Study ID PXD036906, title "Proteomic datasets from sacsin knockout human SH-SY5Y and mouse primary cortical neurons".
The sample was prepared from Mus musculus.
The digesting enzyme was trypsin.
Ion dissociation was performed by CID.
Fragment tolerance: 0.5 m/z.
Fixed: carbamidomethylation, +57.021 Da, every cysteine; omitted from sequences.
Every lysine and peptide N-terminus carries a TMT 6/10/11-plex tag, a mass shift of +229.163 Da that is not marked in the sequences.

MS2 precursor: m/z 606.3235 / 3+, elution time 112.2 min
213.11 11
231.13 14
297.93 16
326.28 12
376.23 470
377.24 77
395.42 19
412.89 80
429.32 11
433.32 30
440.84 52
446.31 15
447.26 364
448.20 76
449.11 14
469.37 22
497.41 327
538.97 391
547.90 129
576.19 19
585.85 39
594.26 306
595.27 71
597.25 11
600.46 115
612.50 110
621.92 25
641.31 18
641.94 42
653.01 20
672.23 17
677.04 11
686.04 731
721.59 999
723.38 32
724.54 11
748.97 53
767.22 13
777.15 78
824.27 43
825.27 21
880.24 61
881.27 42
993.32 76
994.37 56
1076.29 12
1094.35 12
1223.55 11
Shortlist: {"DFDCIITEFAK": "near certain, 99%"}
Modified residues: only the fixed ones; Theoretical neutral mass: 1815.9483 Da; Mass error: +0.2 ppm; Bonds covered: 6 of 10; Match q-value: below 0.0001; Organism: Mus musculus; Precursor neutral mass: 1815.949 Da; Order not fixed by the main ion series: D1-I5
Fragment assignments: 376.23 y1, 377.24 y1+i, 412.89 y5²⁺, 440.84 b5²⁺, 447.26 y2, 448.20 y2+i, 469.37 y6²⁺, 497.41 b6²⁺, 538.97 b7-H2O²⁺, 547.90 b7²⁺, 594.26 y3, 595.27 y3+i, 600.46 precursor-H2O³⁺, 612.50 b8²⁺, 686.04 b9²⁺, 721.59 b10²⁺, 723.38 y4, 724.54 y4+i, 824.27 y5, 825.27 y5+i, 880.24 b5, 881.27 b5+i, 993.32 b6, 994.37 b6+i, 1223.55 b8